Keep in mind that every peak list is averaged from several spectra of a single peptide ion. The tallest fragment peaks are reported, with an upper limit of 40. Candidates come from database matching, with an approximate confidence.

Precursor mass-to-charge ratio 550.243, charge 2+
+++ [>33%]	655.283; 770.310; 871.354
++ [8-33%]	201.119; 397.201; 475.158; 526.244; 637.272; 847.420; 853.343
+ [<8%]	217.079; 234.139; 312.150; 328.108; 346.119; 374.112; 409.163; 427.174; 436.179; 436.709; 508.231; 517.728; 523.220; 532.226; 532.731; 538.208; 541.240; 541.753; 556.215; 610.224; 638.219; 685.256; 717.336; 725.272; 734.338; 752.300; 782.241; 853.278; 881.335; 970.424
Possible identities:
  EVTDEEYSK, probability 99%
Monoisotopic mass: 1098.4717 Da; Share of listed intensity explained: 79%; Residues whose order the peaks leave open: S8-K9
Marked peaks: 234.139 y2, 397.201 y3, 526.244 y4, 655.283 y5, 770.310 y6, 871.354 y7, 436.179 y7++, 970.424 y8, 508.231 y4-H2O, 637.272 y5-H2O, 752.300 y6-H2O, 853.343 y7-H2O, 312.150 b3-H2O, 427.174 b4-H2O, 556.215 b5-H2O, 685.256 b6-H2O, 201.119 a2, 217.079 int. TD, 328.108 int. TDE-H2O, 346.119 int. TDE, 374.112 int. DEE, 475.158 int. TDEE

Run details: Species sampled: Zea mays. Frag. method: CID.